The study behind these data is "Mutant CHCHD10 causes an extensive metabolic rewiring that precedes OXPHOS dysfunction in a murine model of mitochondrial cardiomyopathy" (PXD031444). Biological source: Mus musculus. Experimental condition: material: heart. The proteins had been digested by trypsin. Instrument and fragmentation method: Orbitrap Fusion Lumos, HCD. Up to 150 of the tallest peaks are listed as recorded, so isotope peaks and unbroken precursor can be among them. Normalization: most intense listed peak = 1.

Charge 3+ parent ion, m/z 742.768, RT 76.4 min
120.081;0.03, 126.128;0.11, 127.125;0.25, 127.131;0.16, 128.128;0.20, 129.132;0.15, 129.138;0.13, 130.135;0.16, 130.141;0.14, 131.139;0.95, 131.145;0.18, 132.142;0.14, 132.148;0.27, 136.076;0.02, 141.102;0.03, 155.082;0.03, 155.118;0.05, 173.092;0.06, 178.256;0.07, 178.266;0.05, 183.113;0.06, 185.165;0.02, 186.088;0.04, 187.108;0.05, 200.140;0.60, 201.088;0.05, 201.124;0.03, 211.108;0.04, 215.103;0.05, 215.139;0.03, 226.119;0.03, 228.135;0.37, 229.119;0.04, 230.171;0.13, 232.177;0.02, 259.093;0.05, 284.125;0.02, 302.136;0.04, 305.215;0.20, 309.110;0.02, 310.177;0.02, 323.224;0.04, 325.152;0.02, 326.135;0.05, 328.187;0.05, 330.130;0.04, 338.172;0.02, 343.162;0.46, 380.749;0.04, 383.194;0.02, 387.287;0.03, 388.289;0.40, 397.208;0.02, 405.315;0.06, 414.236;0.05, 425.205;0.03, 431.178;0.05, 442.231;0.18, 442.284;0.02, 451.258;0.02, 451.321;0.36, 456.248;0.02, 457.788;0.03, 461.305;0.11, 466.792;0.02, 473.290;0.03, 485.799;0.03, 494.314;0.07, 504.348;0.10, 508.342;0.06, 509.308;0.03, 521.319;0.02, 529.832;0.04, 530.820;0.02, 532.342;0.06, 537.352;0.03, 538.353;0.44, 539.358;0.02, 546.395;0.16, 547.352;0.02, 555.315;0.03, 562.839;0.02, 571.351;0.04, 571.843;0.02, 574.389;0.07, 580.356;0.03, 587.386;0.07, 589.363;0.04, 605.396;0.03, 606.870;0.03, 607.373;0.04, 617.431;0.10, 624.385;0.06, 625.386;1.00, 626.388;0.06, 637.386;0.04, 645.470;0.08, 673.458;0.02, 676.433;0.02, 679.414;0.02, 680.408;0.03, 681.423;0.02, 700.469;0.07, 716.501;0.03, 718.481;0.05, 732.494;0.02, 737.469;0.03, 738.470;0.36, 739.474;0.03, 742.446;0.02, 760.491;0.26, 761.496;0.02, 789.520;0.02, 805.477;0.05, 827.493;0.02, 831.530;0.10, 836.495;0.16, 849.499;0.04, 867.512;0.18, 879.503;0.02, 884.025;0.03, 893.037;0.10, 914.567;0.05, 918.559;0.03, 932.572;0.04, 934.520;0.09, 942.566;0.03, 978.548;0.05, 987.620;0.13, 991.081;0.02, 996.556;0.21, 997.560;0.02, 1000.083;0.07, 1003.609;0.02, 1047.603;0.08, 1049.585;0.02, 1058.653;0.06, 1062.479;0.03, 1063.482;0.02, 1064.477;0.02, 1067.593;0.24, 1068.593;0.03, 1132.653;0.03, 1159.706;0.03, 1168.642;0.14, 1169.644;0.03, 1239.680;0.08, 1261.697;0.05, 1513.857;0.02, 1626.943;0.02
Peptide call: NIDVLK[TMTpro]ATAEEISSK[TMTpro]
Probability: 0.99
Mods: a TMTpro tag on K6 and a TMTpro tag on K15
Calculated monoisotopic mass: 2225.2764 Da
Share of listed intensity explained: 78%
Backbone bonds with an ion: 13 of 14
Precursor neutral mass: 2225.282 Da
Residues whose order the peaks leave open: N1-I2
Assigned peaks: 126.128: reporter ion, 127.125: reporter ion, 127.131: reporter ion, 128.128: reporter ion, 129.132: reporter ion, 129.138: reporter ion, 130.135: reporter ion, 130.141: reporter ion, 131.139: reporter ion, 131.145: reporter ion, 132.142: reporter ion, 132.148: reporter ion, 155.082: internal AT-H2O, 173.092: internal AT, 183.113: internal IS-H2O, 187.108: internal DV-CO, 200.140: a2, 201.088: internal AE, 201.124: internal IS, 211.108: b2-NH3, 215.103: internal DV, 228.135: b2, 229.119: internal ID, 259.093: internal EE, 284.125: internal TAE-H2O, 302.136: internal TAE, 305.215: whole tag, 325.152: b3-H2O, 326.135: b3-NH3, 328.187: internal IDV, 330.130: internal AEE, 343.162: b3, 414.236: a4, 425.205: b4-NH3, 431.178: internal TAEE, 442.231: b4, 451.321: y1, 485.799: b6-NH3++, 494.314: b6++, 504.348: internal K[TMTpro]A, 529.832: b7++, 538.353: y2, 539.358: y2 isotope, 546.395: internal LK[TMTpro], 555.315: b5, 571.351: b8-H2O++, 571.843: b8-NH3++, 580.356: b8++, 587.386: internal K[TMTpro]AT-H2O, 605.396: internal K[TMTpro]AT, 606.870: b9-H2O++, 607.373: y3-H2O, 617.431: internal LK[TMTpro]A, 625.386: y3, 626.388: y3 isotope, 676.433: internal K[TMTpro]ATA, 716.501: internal VLK[TMTpro]A, 718.481: internal LK[TMTpro]AT, 738.470: y4, 739.474: y4 isotope, 760.491: internal DVLK[TMTpro], 761.496: internal DVLK[TMTpro] isotope, 827.493: y10-H2O++, 836.495: y10++, 849.499: y5-H2O, 867.512: y5, 884.025: y11-H2O++, 893.037: y11++, 942.566: y12++, 978.548: y6-H2O, 987.620: b6, 991.081: y13-H2O++, 996.556: y6, 997.560: y6 isotope, 1000.083: y13++, 1049.585: y7-H2O, 1058.653: b7, 1067.593: y7, 1068.593: y7 isotope, 1159.706: b8, 1168.642: y8, 1169.644: y8 isotope, 1239.680: y9